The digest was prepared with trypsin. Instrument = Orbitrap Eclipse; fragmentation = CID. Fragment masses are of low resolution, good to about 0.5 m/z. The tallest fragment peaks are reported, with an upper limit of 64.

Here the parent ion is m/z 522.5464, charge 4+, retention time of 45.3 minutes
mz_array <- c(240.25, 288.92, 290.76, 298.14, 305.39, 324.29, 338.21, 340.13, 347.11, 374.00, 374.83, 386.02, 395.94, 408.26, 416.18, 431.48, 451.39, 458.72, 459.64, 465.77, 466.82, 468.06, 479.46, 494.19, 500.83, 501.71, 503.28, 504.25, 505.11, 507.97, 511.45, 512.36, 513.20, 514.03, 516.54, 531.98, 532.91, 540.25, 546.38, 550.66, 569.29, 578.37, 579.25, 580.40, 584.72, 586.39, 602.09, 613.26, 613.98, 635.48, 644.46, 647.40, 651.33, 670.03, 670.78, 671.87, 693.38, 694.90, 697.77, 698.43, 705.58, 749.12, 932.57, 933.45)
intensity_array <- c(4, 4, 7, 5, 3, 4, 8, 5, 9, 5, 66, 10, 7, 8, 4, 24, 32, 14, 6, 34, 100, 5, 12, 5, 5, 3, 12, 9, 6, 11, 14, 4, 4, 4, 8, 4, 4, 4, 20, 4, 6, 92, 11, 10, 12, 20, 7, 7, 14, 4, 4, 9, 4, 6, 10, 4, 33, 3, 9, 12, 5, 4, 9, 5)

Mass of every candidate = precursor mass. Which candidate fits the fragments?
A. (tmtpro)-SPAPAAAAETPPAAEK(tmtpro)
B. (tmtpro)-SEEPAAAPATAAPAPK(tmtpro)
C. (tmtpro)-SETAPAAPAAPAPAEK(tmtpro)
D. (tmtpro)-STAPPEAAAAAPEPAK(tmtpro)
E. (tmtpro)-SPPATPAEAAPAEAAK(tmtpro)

Choose C, (tmtpro)-SETAPAAPAAPAPAEK(tmtpro). Matching b and y ions: 6 for A, 3 for B, 12 for C, 4 for D and 3 for E.

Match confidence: 99%
Annotated peaks: y1 = 451.39 | y3 = 651.33 | y4^2 = 374.83 | y6^2 = 458.72 | y9^2 = 578.37 | y10^2 = 613.98 | y12^2 = 697.77 | b4 = 693.38 | b6^2 = 431.48 | b7 = 932.57 | b7^2 = 466.82 | b10^2 = 586.39 | b12^2 = 670.78 | b2-H2O = 503.28 | b7+i = 933.45